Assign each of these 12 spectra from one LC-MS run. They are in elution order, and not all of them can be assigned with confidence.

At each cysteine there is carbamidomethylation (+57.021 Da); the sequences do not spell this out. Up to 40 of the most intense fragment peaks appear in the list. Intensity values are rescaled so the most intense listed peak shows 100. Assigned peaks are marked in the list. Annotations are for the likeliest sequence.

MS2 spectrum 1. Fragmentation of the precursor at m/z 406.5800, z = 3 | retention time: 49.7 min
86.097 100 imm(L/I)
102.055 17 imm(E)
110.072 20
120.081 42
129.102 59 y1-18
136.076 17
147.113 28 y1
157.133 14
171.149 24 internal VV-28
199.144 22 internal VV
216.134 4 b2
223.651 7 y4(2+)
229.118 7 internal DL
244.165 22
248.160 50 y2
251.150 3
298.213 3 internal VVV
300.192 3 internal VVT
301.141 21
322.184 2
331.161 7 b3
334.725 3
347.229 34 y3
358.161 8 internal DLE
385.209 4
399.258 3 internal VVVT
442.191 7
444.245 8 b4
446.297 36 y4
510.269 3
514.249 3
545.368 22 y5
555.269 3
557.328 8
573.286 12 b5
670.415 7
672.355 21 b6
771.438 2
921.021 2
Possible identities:
  SKDLEVVVVTK via the M+1 peak: 0.99

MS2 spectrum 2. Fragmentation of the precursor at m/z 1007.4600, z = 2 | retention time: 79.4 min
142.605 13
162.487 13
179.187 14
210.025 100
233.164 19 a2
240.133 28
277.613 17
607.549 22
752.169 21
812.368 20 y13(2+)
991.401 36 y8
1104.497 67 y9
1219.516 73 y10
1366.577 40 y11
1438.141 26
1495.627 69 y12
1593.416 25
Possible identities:
  IFEKEFDLENNESENR via the M+1 peak: 0.90

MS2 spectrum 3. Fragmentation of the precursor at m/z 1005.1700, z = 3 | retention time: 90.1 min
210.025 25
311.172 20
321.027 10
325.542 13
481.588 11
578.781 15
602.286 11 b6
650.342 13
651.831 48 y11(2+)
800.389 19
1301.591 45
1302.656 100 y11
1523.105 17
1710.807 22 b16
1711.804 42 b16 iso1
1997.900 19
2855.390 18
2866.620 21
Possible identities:
  SGPFNVEAHYAQPNVVPHNQVHIGSWK via the M+1 peak: 0.60

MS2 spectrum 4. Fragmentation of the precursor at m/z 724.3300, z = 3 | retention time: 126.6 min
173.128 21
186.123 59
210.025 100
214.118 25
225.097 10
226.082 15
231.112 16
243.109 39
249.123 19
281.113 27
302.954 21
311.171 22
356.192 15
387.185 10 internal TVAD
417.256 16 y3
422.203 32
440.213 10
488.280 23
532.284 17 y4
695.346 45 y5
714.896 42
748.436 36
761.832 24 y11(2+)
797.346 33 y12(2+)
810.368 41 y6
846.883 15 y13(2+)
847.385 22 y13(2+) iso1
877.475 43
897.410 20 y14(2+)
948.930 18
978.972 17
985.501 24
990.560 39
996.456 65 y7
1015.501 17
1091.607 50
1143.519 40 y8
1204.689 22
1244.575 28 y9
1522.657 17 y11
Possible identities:
  AGFTTVADYTFWDYDNKR via the M+1 peak: 0.99

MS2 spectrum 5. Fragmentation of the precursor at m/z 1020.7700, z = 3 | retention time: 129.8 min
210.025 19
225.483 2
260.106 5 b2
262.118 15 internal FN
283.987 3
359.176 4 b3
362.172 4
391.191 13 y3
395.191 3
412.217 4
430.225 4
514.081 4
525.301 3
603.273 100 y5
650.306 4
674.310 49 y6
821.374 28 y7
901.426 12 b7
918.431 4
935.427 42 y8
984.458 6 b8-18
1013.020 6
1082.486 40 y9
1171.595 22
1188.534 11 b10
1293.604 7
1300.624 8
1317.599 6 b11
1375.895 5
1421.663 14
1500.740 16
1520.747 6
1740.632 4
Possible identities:
  MQVLHEYTGEQ[+0.9840]TDDSGWFNFAPDESR: 0.50
  MQVLHEYTGEQTDDSGWFNFAPDESR via the M+1 peak: 0.40
A deamidated peptide is hard to tell from a heavier isotope of the unmodified one.

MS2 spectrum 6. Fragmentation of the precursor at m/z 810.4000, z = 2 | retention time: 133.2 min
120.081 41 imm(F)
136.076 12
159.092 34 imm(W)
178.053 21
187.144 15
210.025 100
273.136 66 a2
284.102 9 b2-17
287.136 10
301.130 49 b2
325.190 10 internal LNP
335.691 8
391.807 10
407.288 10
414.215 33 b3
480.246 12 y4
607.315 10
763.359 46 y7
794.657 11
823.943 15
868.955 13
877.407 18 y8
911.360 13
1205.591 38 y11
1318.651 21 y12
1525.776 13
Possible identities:
  NWISQLNPADFDAK via the M+1 peak: 0.90

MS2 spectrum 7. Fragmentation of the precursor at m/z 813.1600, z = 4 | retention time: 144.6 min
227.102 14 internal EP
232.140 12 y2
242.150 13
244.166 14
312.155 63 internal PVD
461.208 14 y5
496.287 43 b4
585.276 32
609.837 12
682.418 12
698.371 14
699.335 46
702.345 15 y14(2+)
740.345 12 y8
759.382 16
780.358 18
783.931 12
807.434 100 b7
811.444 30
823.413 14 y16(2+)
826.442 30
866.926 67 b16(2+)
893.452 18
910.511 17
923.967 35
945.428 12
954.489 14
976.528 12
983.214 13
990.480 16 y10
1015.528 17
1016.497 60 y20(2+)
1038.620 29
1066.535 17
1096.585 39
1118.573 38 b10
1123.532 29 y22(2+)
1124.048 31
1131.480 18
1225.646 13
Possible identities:
  REPIPVDPVDVGELSELDNLAHLAAHGGDGR via the M+1 peak: 0.90

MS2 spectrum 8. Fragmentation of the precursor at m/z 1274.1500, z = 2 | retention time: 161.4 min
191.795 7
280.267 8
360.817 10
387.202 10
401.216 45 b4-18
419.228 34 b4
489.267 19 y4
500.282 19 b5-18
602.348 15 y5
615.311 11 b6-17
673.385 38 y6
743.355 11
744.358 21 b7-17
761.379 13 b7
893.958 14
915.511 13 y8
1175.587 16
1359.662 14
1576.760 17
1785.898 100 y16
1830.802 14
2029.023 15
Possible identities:
  GFITVNEPITDEDSLELALNVEK via the M+1 peak: 0.90

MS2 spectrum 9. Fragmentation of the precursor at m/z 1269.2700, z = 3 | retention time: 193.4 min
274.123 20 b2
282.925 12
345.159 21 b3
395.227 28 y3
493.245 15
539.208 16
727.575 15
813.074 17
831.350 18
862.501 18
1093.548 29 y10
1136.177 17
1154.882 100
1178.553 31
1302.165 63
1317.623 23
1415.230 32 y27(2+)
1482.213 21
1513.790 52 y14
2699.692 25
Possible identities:
  CLAPDCQMGGLGCDNMTVVLVGLLHGQSPDTLFTK via the M+1 peak: 0.50
  CLAPDCQMGGLGCDN[+0.9840]MTVVLVGLLHGQSPDTLFTK: 0.05
A deamidated peptide is hard to tell from a heavier isotope of the unmodified one.

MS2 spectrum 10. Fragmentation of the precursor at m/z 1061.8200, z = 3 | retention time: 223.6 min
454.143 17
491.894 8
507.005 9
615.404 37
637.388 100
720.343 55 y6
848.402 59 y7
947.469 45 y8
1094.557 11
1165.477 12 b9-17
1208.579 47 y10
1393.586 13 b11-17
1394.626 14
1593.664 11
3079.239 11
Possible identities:
  CFYLAQDFHDLMNYGVNFVQGQSCLR via the M+1 peak: 0.55
  CFYLAQDFHDLMN[+0.9840]YGVNFVQGQSCLR: 0.05
A deamidated peptide is hard to tell from a heavier isotope of the unmodified one.

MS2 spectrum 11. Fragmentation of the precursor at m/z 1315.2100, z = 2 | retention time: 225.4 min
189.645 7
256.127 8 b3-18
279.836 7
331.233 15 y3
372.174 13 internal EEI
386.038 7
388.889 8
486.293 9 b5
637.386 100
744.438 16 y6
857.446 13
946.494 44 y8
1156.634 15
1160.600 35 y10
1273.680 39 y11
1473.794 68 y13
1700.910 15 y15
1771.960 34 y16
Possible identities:
  VSSLVEEIANLSLLDVSDLNWALK via the M+1 peak: 0.90

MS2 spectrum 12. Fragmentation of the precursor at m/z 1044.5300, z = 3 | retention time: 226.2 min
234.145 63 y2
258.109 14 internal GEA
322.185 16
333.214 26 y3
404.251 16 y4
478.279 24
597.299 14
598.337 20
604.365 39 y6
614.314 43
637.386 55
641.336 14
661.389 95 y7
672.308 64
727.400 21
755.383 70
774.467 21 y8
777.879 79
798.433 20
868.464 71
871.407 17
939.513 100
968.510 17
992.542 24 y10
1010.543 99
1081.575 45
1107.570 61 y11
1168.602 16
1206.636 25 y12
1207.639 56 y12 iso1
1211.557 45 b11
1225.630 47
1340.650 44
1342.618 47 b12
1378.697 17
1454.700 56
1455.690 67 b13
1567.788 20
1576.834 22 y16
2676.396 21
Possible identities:
  FGEGPPQQELQMIVGEALVDSMLGSLAVSK via the M+1 peak: 0.85

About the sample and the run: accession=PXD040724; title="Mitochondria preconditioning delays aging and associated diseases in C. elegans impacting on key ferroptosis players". Taxon: Caenorhabditis elegans. Conditions of this sample: material: whole worms; extract: tryptic digest of worm lysate. Protein digestion was performed with trypsin. MS instrument: Q Exactive.